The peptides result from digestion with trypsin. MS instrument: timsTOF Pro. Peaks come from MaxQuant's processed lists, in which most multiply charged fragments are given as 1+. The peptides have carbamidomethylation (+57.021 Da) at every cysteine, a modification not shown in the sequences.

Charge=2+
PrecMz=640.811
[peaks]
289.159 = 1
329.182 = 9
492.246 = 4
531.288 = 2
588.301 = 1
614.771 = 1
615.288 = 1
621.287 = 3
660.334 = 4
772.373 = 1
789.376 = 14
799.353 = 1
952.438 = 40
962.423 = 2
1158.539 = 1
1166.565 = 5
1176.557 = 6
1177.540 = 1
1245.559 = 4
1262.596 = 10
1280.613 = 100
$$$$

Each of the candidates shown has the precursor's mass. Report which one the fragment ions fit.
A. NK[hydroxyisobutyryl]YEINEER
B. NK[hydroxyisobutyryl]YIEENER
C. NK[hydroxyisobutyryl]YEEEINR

Option C, NK[hydroxyisobutyryl]YEEEINR.

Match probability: 0.90
Peak assignments: [(289.159, "y2"), (531.288, "y4"), (660.334, "y5"), (789.376, "y6"), (952.438, "y7"), (1166.565, "y8"), (329.182, "b2"), (492.246, "b3"), (621.287, "b4"), (1280.613, "parent")]